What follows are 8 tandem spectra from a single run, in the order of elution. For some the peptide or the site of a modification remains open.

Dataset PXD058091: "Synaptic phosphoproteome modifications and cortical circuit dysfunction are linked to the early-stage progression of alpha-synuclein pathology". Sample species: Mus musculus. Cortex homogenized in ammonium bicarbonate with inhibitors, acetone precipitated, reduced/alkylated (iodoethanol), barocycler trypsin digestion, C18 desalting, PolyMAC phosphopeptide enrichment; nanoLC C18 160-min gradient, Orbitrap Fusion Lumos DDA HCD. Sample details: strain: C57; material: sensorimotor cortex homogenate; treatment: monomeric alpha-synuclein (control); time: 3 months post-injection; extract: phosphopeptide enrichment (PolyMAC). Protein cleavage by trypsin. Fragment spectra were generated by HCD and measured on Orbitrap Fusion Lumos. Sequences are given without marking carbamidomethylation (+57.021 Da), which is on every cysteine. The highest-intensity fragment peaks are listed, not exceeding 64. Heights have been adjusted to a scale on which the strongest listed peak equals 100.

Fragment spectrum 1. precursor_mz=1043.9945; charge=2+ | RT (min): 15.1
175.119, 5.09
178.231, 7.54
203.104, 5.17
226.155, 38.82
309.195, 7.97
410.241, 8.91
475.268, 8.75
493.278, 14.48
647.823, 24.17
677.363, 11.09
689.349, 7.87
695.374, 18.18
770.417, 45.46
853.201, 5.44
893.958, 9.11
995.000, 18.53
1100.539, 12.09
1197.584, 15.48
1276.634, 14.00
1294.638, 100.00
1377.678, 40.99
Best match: TTPSPKT[Phospho]PPGSGEPPKSGER - 85% or TTPS[Phospho]PKTPPGSGEPPKSGER - 5%
PTMs: phosphorylation on T7
Error: +0.6 ppm
Protein's organism: Mus musculus
Residues the ladder does not order: P3-T7, G10-E13, P14-E19
Peak assignments under the best match:
175.119, 5.09 y1
178.231, 7.54 unassigned
203.104, 5.17 b2
226.155, 38.82 int. PK
309.195, 7.97 unassigned
410.241, 8.91 int. PSPK
475.268, 8.75 unassigned
493.278, 14.48 unassigned
647.823, 24.17 y13++
677.363, 11.09 unassigned
689.349, 7.87 y14-H3PO4++
695.374, 18.18 b7-H3PO4
770.417, 45.46 y7
853.201, 5.44 unassigned
893.958, 9.11 y18-H3PO4++
995.000, 18.53 prec-H3PO4++
1100.539, 12.09 y11
1197.584, 15.48 y12
1276.634, 14.00 y13-H2O
1294.638, 100.00 y13
1377.678, 40.99 y14-H3PO4

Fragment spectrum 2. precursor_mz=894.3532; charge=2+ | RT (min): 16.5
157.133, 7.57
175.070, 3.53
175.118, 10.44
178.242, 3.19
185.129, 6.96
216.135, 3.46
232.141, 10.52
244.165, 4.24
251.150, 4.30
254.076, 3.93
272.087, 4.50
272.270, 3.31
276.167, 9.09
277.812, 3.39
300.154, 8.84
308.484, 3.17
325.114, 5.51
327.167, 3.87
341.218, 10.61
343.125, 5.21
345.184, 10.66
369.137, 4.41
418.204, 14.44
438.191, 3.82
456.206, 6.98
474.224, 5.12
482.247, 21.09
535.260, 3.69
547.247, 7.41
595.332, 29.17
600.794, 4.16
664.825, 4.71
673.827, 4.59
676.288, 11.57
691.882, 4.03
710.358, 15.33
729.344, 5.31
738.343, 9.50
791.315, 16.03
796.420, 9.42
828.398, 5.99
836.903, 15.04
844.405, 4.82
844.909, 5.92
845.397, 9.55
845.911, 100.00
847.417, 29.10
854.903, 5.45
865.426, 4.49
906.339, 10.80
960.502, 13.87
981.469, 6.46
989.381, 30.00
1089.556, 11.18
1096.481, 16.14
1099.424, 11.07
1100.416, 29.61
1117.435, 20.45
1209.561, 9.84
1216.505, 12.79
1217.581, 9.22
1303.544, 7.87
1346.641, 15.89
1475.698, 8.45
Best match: IADSSVQT[Phospho]DDEEGEGR - 99%
PTMs: phosphorylation on T8
Error: +1.3 ppm
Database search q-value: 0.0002
Protein's organism: Mus musculus
Residues the ladder does not order: I1-A2, V6-T8, G13-E14
Peak assignments:
157.133, 7.57 a2
175.070, 3.53 unassigned
175.118, 10.44 y1
178.242, 3.19 unassigned
185.129, 6.96 b2
216.135, 3.46 unassigned
232.141, 10.52 y2
244.165, 4.24 unassigned
251.150, 4.30 unassigned
254.076, 3.93 unassigned
272.087, 4.50 unassigned
272.270, 3.31 unassigned
276.167, 9.09 unassigned
277.812, 3.39 unassigned
300.154, 8.84 b3
308.484, 3.17 unassigned
325.114, 5.51 unassigned
327.167, 3.87 unassigned
341.218, 10.61 unassigned
343.125, 5.21 unassigned
345.184, 10.66 unassigned
369.137, 4.41 unassigned
418.204, 14.44 y4
438.191, 3.82 unassigned
456.206, 6.98 b5-H2O
474.224, 5.12 b5
482.247, 21.09 unassigned
535.260, 3.69 unassigned
547.247, 7.41 y5
595.332, 29.17 unassigned
600.794, 4.16 unassigned
664.825, 4.71 unassigned
673.827, 4.59 unassigned
676.288, 11.57 y6
691.882, 4.03 unassigned
710.358, 15.33 unassigned
729.344, 5.31 unassigned
738.343, 9.50 unassigned
791.315, 16.03 y7
796.420, 9.42 unassigned
828.398, 5.99 unassigned
836.903, 15.04 unassigned
844.405, 4.82 unassigned
844.909, 5.92 unassigned
845.397, 9.55 unassigned
845.911, 100.00 unassigned
847.417, 29.10 unassigned
854.903, 5.45 unassigned
865.426, 4.49 unassigned
906.339, 10.80 y8
960.502, 13.87 unassigned
981.469, 6.46 unassigned
989.381, 30.00 y9-H3PO4
1089.556, 11.18 unassigned
1096.481, 16.14 unassigned
1099.424, 11.07 unassigned
1100.416, 29.61 unassigned
1117.435, 20.45 y10-H3PO4
1209.561, 9.84 unassigned
1216.505, 12.79 y11-H3PO4
1217.581, 9.22 unassigned
1303.544, 7.87 y12-H3PO4
1346.641, 15.89 unassigned
1475.698, 8.45 unassigned

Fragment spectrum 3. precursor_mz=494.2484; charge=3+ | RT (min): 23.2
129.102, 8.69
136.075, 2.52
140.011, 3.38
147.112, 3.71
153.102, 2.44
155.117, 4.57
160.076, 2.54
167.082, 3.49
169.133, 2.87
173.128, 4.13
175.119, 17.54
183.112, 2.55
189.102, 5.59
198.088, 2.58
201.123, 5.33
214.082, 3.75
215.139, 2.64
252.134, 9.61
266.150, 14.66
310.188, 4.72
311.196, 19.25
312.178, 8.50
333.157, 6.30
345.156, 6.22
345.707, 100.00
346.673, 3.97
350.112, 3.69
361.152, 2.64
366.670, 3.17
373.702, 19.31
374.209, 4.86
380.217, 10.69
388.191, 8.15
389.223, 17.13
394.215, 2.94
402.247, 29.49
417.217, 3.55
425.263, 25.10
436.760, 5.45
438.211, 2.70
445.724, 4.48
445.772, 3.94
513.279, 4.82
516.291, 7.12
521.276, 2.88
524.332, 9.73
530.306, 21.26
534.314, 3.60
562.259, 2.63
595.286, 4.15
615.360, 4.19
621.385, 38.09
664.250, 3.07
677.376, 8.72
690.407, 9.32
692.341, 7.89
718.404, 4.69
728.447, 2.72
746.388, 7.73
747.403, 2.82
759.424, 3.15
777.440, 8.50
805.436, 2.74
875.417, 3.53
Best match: RESQT[Phospho]ALVVNQR - 50% or RES[Phospho]QTALVVNQR - 40%
Protein's organism: Mus musculus
Peak assignments under the best match:
129.102, 8.69 unassigned
136.075, 2.52 unassigned
140.011, 3.38 unassigned
147.112, 3.71 unassigned
153.102, 2.44 unassigned
155.117, 4.57 unassigned
160.076, 2.54 unassigned
167.082, 3.49 unassigned
169.133, 2.87 unassigned
173.128, 4.13 unassigned
175.119, 17.54 y1
183.112, 2.55 unassigned
189.102, 5.59 unassigned
198.088, 2.58 unassigned
201.123, 5.33 unassigned
214.082, 3.75 unassigned
215.139, 2.64 unassigned
252.134, 9.61 unassigned
266.150, 14.66 unassigned
310.188, 4.72 unassigned
311.196, 19.25 unassigned
312.178, 8.50 unassigned
333.157, 6.30 unassigned
345.156, 6.22 unassigned
345.707, 100.00 unassigned
346.673, 3.97 unassigned
350.112, 3.69 unassigned
361.152, 2.64 unassigned
366.670, 3.17 unassigned
373.702, 19.31 unassigned
374.209, 4.86 unassigned
380.217, 10.69 unassigned
388.191, 8.15 unassigned
389.223, 17.13 unassigned
394.215, 2.94 unassigned
402.247, 29.49 unassigned
417.217, 3.55 y3
425.263, 25.10 unassigned
436.760, 5.45 unassigned
438.211, 2.70 unassigned
445.724, 4.48 unassigned
445.772, 3.94 unassigned
513.279, 4.82 unassigned
516.291, 7.12 y4
521.276, 2.88 unassigned
524.332, 9.73 unassigned
530.306, 21.26 unassigned
534.314, 3.60 unassigned
562.259, 2.63 unassigned
595.286, 4.15 unassigned
615.360, 4.19 y5
621.385, 38.09 unassigned
664.250, 3.07 b5-H2O
677.376, 8.72 unassigned
690.407, 9.32 unassigned
692.341, 7.89 unassigned
718.404, 4.69 unassigned
728.447, 2.72 y6
746.388, 7.73 unassigned
747.403, 2.82 unassigned
759.424, 3.15 unassigned
777.440, 8.50 unassigned
805.436, 2.74 unassigned
875.417, 3.53 unassigned

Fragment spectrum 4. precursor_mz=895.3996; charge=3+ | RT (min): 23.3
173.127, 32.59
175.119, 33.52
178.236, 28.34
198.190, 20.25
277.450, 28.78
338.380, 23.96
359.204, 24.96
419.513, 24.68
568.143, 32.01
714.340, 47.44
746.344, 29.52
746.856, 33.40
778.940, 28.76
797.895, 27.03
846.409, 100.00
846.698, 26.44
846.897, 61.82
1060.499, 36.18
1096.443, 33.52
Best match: not identified

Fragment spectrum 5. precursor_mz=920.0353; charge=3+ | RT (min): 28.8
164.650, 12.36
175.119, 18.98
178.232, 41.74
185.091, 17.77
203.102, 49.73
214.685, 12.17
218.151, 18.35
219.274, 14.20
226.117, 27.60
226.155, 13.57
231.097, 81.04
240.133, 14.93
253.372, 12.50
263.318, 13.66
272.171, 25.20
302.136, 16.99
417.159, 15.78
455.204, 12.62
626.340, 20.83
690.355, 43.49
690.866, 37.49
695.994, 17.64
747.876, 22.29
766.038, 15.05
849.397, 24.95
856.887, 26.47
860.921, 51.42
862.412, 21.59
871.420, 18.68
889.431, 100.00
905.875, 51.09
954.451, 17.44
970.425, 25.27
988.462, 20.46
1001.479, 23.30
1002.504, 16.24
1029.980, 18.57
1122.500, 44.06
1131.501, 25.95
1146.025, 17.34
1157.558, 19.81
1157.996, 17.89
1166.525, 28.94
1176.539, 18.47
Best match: TEADST[Phospho]S[Phospho]EGPEDEAQRGQSTHLPR - 55% or TEADS[Phospho]TS[Phospho]EGPEDEAQRGQSTHLPR - 30% or something unlisted - 15%
Protein's organism: Mus musculus
Peak assignments under the best match:
164.650, 12.36 unassigned
175.119, 18.98 y1
178.232, 41.74 unassigned
185.091, 17.77 unassigned
203.102, 49.73 a2
214.685, 12.17 unassigned
218.151, 18.35 unassigned
219.274, 14.20 unassigned
226.117, 27.60 unassigned
226.155, 13.57 unassigned
231.097, 81.04 b2
240.133, 14.93 unassigned
253.372, 12.50 unassigned
263.318, 13.66 unassigned
272.171, 25.20 y2
302.136, 16.99 b3
417.159, 15.78 b4
455.204, 12.62 unassigned
626.340, 20.83 unassigned
690.355, 43.49 y12++
690.866, 37.49 unassigned
695.994, 17.64 unassigned
747.876, 22.29 y13++
766.038, 15.05 unassigned
849.397, 24.95 unassigned
856.887, 26.47 unassigned
860.921, 51.42 y15++
862.412, 21.59 unassigned
871.420, 18.68 unassigned
889.431, 100.00 y16++
905.875, 51.09 unassigned
954.451, 17.44 unassigned
970.425, 25.27 unassigned
988.462, 20.46 y18-H3PO4++
1001.479, 23.30 unassigned
1002.504, 16.24 unassigned
1029.980, 18.57 unassigned
1122.500, 44.06 y20-H3PO4++
1131.501, 25.95 unassigned
1146.025, 17.34 unassigned
1157.558, 19.81 unassigned
1157.996, 17.89 unassigned
1166.525, 28.94 unassigned
1176.539, 18.47 unassigned

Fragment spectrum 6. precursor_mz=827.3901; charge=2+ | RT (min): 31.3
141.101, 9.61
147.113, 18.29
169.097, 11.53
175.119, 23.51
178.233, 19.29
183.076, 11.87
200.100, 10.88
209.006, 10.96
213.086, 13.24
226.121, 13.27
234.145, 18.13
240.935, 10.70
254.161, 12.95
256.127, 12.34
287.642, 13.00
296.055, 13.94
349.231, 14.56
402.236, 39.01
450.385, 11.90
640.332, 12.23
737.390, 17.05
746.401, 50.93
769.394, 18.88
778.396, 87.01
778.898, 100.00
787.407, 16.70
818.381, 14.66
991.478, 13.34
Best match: RPISADS[Phospho]AIM[Oxidation]NPASK - 80% or RPIS[Phospho]ADSAIM[Oxidation]NPASK - 10%
Peak assignments under the best match:
141.101, 9.61 unassigned
147.113, 18.29 y1
169.097, 11.53 unassigned
175.119, 23.51 unassigned
178.233, 19.29 unassigned
183.076, 11.87 unassigned
200.100, 10.88 unassigned
209.006, 10.96 unassigned
213.086, 13.24 unassigned
226.121, 13.27 unassigned
234.145, 18.13 y2
240.935, 10.70 unassigned
254.161, 12.95 b2
256.127, 12.34 int. PAS
287.642, 13.00 unassigned
296.055, 13.94 unassigned
349.231, 14.56 b3-H2O
402.236, 39.01 y4
450.385, 11.90 unassigned
640.332, 12.23 unassigned
737.390, 17.05 unassigned
746.401, 50.93 unassigned
769.394, 18.88 unassigned
778.396, 87.01 prec-H3PO4++
778.898, 100.00 prec-H3PO4++ isotope
787.407, 16.70 unassigned
818.381, 14.66 prec-H2O++
991.478, 13.34 unassigned

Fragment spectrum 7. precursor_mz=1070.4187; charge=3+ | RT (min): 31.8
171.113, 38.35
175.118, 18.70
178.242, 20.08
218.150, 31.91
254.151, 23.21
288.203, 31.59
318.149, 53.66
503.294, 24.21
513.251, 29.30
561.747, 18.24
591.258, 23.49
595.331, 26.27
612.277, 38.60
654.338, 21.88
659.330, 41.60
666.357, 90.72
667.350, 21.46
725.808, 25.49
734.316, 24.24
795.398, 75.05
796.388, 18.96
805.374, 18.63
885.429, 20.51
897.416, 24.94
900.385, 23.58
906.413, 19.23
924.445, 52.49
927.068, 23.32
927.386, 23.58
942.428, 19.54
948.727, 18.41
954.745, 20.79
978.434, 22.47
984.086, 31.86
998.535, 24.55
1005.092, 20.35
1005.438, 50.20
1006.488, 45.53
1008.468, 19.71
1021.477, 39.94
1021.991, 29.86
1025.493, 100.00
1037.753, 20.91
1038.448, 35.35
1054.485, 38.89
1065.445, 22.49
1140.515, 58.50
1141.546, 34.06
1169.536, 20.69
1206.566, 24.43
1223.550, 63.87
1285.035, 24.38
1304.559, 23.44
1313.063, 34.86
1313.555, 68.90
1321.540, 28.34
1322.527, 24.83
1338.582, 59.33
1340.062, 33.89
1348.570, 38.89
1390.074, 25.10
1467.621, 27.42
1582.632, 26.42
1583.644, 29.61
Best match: GLM[Oxidation]AGGRPEGQYS[Phospho]EDEDT[Phospho]DTEEYREAK - 70% or GLM[Oxidation]AGGRPEGQY[Phospho]SEDEDT[Phospho]DTEEYREAK - 30%
Protein's organism: Mus musculus
Peak assignments under the best match:
171.113, 38.35 b2
175.118, 18.70 unassigned
178.242, 20.08 unassigned
218.150, 31.91 y2
254.151, 23.21 b3-CH4SO
288.203, 31.59 unassigned
318.149, 53.66 b3
503.294, 24.21 y4
513.251, 29.30 y8++
561.747, 18.24 unassigned
591.258, 23.49 unassigned
595.331, 26.27 b7-CH4SO
612.277, 38.60 y10-H3PO4++
654.338, 21.88 unassigned
659.330, 41.60 b7
666.357, 90.72 y5
667.350, 21.46 unassigned
725.808, 25.49 unassigned
734.316, 24.24 y12-H3PO4++
795.398, 75.05 y6
796.388, 18.96 unassigned
805.374, 18.63 unassigned
885.429, 20.51 b9
897.416, 24.94 unassigned
900.385, 23.58 unassigned
906.413, 19.23 unassigned
924.445, 52.49 y7
927.068, 23.32 unassigned
927.386, 23.58 unassigned
942.428, 19.54 unassigned
948.727, 18.41 unassigned
954.745, 20.79 unassigned
978.434, 22.47 unassigned
984.086, 31.86 unassigned
998.535, 24.55 unassigned
1005.092, 20.35 unassigned
1005.438, 50.20 unassigned
1006.488, 45.53 unassigned
1008.468, 19.71 y8-NH3
1021.477, 39.94 unassigned
1021.991, 29.86 unassigned
1025.493, 100.00 y8
1037.753, 20.91 prec-H3PO4+++
1038.448, 35.35 unassigned
1054.485, 38.89 unassigned
1065.445, 22.49 unassigned
1140.515, 58.50 y9
1141.546, 34.06 unassigned
1169.536, 20.69 unassigned
1206.566, 24.43 unassigned
1223.550, 63.87 y10-H3PO4
1285.035, 24.38 unassigned
1304.559, 23.44 unassigned
1313.063, 34.86 unassigned
1313.555, 68.90 unassigned
1321.540, 28.34 y10
1322.527, 24.83 unassigned
1338.582, 59.33 y11-H3PO4
1340.062, 33.89 unassigned
1348.570, 38.89 unassigned
1390.074, 25.10 unassigned
1467.621, 27.42 y12-H3PO4
1582.632, 26.42 y13-H3PO4
1583.644, 29.61 y13-H3PO4 isotope

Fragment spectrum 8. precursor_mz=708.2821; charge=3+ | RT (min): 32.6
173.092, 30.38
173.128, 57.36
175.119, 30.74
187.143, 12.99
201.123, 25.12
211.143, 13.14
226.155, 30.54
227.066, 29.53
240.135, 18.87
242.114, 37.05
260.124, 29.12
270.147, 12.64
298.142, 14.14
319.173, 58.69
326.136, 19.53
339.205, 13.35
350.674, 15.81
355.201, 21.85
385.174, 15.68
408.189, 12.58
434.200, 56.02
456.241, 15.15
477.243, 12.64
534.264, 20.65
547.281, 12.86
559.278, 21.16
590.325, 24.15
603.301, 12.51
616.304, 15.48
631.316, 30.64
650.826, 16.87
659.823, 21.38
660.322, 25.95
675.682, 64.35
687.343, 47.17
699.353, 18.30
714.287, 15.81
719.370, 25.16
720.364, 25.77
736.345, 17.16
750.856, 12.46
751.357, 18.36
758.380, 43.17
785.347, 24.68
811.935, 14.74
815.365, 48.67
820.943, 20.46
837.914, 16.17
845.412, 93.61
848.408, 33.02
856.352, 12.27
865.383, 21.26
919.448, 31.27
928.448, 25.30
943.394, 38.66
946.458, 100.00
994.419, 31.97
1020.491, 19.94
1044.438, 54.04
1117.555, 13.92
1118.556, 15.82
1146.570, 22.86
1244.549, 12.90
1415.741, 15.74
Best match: VAS[Phospho]VEEGDETLDS[Phospho]PGSQSR - 60% or VASVEEGDET[Phospho]LDS[Phospho]PGSQSR - 30%
Protein's organism: Mus musculus
Peak assignments under the best match:
173.092, 30.38 unassigned
173.128, 57.36 unassigned
175.119, 30.74 y1
187.143, 12.99 unassigned
201.123, 25.12 unassigned
211.143, 13.14 unassigned
226.155, 30.54 unassigned
227.066, 29.53 unassigned
240.135, 18.87 b3-H3PO4
242.114, 37.05 unassigned
260.124, 29.12 unassigned
270.147, 12.64 unassigned
298.142, 14.14 unassigned
319.173, 58.69 unassigned
326.136, 19.53 unassigned
339.205, 13.35 b4-H3PO4
350.674, 15.81 y7-H3PO4++
355.201, 21.85 unassigned
385.174, 15.68 unassigned
408.189, 12.58 y8-H3PO4++
434.200, 56.02 unassigned
456.241, 15.15 unassigned
477.243, 12.64 y4
534.264, 20.65 y5
547.281, 12.86 unassigned
559.278, 21.16 unassigned
590.325, 24.15 unassigned
603.301, 12.51 unassigned
616.304, 15.48 unassigned
631.316, 30.64 y6
650.826, 16.87 unassigned
659.823, 21.38 unassigned
660.322, 25.95 unassigned
675.682, 64.35 unassigned
687.343, 47.17 unassigned
699.353, 18.30 unassigned
714.287, 15.81 unassigned
719.370, 25.16 unassigned
720.364, 25.77 unassigned
736.345, 17.16 unassigned
750.856, 12.46 unassigned
751.357, 18.36 unassigned
758.380, 43.17 unassigned
785.347, 24.68 unassigned
811.935, 14.74 unassigned
815.365, 48.67 y8-H3PO4
820.943, 20.46 unassigned
837.914, 16.17 unassigned
845.412, 93.61 unassigned
848.408, 33.02 unassigned
856.352, 12.27 unassigned
865.383, 21.26 unassigned
919.448, 31.27 unassigned
928.448, 25.30 y9-H3PO4
943.394, 38.66 unassigned
946.458, 100.00 unassigned
994.419, 31.97 unassigned
1020.491, 19.94 unassigned
1044.438, 54.04 unassigned
1117.555, 13.92 unassigned
1118.556, 15.82 unassigned
1146.570, 22.86 unassigned
1244.549, 12.90 unassigned
1415.741, 15.74 unassigned